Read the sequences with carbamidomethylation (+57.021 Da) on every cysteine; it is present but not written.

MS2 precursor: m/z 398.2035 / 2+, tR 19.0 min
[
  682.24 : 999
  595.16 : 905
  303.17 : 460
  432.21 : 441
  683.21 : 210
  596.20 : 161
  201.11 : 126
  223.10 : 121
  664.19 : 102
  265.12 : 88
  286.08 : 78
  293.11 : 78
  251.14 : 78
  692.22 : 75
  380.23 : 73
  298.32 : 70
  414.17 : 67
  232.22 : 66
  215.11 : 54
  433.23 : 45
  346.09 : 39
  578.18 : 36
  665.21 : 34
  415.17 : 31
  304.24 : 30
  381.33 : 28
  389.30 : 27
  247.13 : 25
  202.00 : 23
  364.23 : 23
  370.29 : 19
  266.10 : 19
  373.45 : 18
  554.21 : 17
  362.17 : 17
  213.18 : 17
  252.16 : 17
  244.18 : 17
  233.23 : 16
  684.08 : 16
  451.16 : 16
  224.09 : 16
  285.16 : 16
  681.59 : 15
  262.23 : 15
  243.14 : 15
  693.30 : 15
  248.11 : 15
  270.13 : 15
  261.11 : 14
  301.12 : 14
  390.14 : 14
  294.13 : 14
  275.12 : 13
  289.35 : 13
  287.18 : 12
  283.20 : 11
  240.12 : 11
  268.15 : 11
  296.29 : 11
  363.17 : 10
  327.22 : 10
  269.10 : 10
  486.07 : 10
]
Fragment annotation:
y2: 232.22
y3: 303.17
y4: 432.21
y5: 595.16
y5++: 298.32
y6: 682.24
b2: 201.11
b3: 364.23
y2-NH3: 215.11
y3-NH3: 286.08
y4-H2O: 414.17
y5-NH3: 578.18
y6-H2O: 664.19
b3-H2O: 346.09
p-H2O++: 389.30
y4 M+1: 433.23
y5 M+1: 596.20
y6 M+1: 683.21
Matches:
#1 LSYEAGR, 0.99
Modifications: none
Theoretical neutral mass: 794.3923 Da
Precursor mass error: +0.2 ppm
Share of listed intensity explained: 77%
Protein: Thiazole synthase (thiG, O31618)
Organism: Bacillus subtilis
Order not fixed by the main ion series: G6-R7

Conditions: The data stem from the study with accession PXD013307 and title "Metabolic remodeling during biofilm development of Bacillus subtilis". The biological source of the sample is Bacillus subtilis subsp. subtilis NCIB 3610 = ATCC 6051 = DSM 10. The sample: strain: NCIB 3610; material: pellicle biofilm cells; time: 32 h. Protease used: trypsin. Fragmented by HCD. Fragments were measured at unit resolution, so match them within 0.5 m/z.